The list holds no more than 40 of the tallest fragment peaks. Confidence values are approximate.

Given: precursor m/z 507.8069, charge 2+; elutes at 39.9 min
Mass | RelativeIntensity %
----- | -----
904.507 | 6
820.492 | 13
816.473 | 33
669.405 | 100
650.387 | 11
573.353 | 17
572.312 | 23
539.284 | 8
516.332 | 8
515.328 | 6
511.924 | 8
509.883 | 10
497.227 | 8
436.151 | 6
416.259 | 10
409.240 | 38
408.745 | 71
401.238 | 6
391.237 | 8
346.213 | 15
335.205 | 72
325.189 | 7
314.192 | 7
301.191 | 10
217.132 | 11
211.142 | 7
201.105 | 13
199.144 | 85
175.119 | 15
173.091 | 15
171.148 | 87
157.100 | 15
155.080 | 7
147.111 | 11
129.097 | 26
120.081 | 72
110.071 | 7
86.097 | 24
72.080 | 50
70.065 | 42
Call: VVFPGVGAIR
Posterior probability: 98%
Modified residues: none
Formula: C48H79N13O11
Error: -2.9 ppm
Explained intensity: 70%
Protein's organism: Pseudomonas taiwanensis
Stretches of unproven order: P4-G5, G7-I9
What each peak is:
175.119  y1+
416.259  y4+
515.328  y5+
669.405  y7+
335.205  y7++
816.473  y8+
408.745  y8++
199.144  b2+
346.213  b3+
171.148  a2+
155.080  internal-PG
70.065  P immonium
72.080  V immonium
86.097  L/I immonium
120.081  F immonium

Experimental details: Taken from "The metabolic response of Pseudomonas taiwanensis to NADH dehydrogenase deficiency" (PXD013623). Organism of origin: Pseudomonas taiwanensis. Conditions of this sample: strain: VLB120; material: cells. The protein sample was treated with trypsin for digestion. Recorded on 6550 iFunnel Q-TOF LC/MS.